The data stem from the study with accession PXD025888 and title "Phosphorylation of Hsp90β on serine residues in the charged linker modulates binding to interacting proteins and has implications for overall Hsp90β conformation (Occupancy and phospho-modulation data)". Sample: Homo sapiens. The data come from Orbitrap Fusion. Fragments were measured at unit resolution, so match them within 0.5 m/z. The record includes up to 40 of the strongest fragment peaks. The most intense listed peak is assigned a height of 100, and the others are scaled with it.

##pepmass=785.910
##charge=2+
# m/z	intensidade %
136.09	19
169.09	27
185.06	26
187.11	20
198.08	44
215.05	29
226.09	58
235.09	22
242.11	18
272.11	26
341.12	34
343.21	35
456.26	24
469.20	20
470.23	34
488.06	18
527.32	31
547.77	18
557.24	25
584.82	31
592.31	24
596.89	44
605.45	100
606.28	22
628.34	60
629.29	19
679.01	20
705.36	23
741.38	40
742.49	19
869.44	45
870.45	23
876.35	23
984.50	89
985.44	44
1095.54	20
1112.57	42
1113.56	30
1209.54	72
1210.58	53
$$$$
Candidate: VDFPQDQLTALTGR(+10.01)
Estimated confidence: 99%
Alternatives: nothing close
PTMs: a heavy SILAC label on R14 | Molecular formula: C62[13C]6H109N15[15N]4O23 | Calculated monoisotopic mass: 1569.8026 Da | Intensity explained: 66% | Source protein: Malate dehydrogenase, mitochondrial (MDH2, P40926) | Protein positions: 216-229 | Species: Homo sapiens | Residues whose order the peaks leave open: V1-D2
Marked peaks: {"y1": 185.06, "y2": 242.11, "y3": 343.21, "y4": 456.26, "y5": 527.32, "y6": 628.34, "y7": 741.38, "y8": 869.44, "y9": 984.50, "y10": 1112.57, "y10^2": 557.24, "y11": 1209.54, "y11^2": 605.45, "y12^2": 679.01, "b2": 215.05, "y10-NH3": 1095.54, "y10-H2O^2": 547.77, "a2": 187.11, "y6 isotope": 629.29, "y7 isotope": 742.49, "y8 isotope": 870.45, "y9 isotope": 985.44, "y10 isotope": 1113.56, "y11 isotope": 1210.58}